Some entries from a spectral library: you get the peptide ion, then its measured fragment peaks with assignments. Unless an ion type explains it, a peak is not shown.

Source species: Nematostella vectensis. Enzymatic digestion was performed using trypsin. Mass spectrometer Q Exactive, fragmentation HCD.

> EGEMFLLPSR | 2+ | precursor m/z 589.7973
84.045: 15 E-H2O immonium
86.097: 100 L/I immonium
102.055: 21 a1
104.053: 20 M immonium
120.081: 49 F immonium
159.078: 5 a2
169.060: 7 b2-H2O
175.119: 12 y1
187.071: 6 b2
298.103: 9 b3-H2O
316.114: 7 b3
342.177: 5 y3-NH3
359.203: 26 y3
429.143: 8 b4-H2O
472.288: 16 y4
576.214: 4 b5-H2O
585.372: 19 y5
732.443: 14 y6
863.486: 7 y7
Posterior probability: 99%

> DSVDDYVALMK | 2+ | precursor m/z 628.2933
88.040: 25 a1
104.053: 19 M immonium
129.102: 57 y1-H2O
130.086: 28 y1-NH3
136.076: 63 Y immonium
147.113: 65 y1
175.072: 73 a2
185.056: 25 b2-H2O
203.066: 70 b2
260.143: 7 y2-H2O
278.153: 59 y2
284.124: 59 b3-H2O
302.135: 7 b3
330.129: 13 internal-VDD
334.178: 7 internal-YVA
378.167: 8 internal-DYV
391.238: 39 y3
394.124: 20 internal-DDY
449.203: 13 internal-DYVA
462.274: 40 y4
493.196: 14 internal-VDDY
561.343: 28 y5
724.406: 28 y6
839.433: 35 y7
954.458: 100 y8
1053.528: 19 y9
Posterior probability: 90%

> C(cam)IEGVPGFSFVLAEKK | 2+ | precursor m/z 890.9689
129.102: 9 y1-H2O
130.086: 1 y1-NH3
133.043: 15 a1
147.113: 4 y1
155.081: 2 internal-PG
187.071: 3 internal-EG
240.135: 5 internal-EK-H2O
243.134: 3 internal-IE
246.127: 58 a2
258.145: 4 internal-EK
274.122: 30 b2
275.207: 4 y2
286.140: 3 internal-EGV
302.148: 1 internal-PGF
385.153: 1 b3-H2O
389.182: 1 internal-PGFS
403.165: 15 b3
432.192: 3 a4
442.176: 4 b4-H2O
460.186: 37 b4
475.286: 4 y4
531.260: 26 a5
536.252: 1 internal-PGFSF
541.242: 1 b5-H2O
559.252: 11 b5
588.372: 7 y5
611.847: 8 y11++
635.321: 6 internal-PGFSFV
687.436: 2 y6
834.507: 3 y7
921.542: 4 y8
1068.615: 1 y9
1125.627: 4 y10
1204.677: 4 y11-H2O
1205.662: 3 y11-NH3
1222.683: 100 y11
1507.815: 6 y14
1508.818: 7 y14 iso1
Posterior probability: 99%

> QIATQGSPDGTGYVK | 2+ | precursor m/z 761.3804
129.102: 75 y1-H2O
130.086: 16 y1-NH3
136.076: 34 Y immonium
145.097: 7 internal-AT-CO
147.113: 33 y1
155.082: 7 internal-AT-H2O
173.092: 12 internal-AT
185.091: 3 internal-SP
214.155: 100 a2
224.139: 21 b2-H2O
225.123: 13 b2-NH3
230.113: 21 internal-TQ
242.150: 40 b2
246.181: 8 y2
295.175: 16 b3-H2O
296.161: 17 b3-NH3
313.185: 14 b3
396.222: 16 b4-H2O
397.207: 16 b4-NH3
414.236: 7 b4
466.271: 7 y4
545.758: 4 y11-H2O++
582.290: 6 b6-NH3
624.337: 33 y6
752.374: 37 precursor-H2O++
836.415: 51 y8
923.445: 19 y9
980.469: 50 y10
1039.479: 5 b11-NH3
1091.485: 16 y11-NH3
1108.535: 6 y11
1209.569: 13 y12
1258.571: 4 b13-H2O
1280.616: 28 y13
Posterior probability: 99%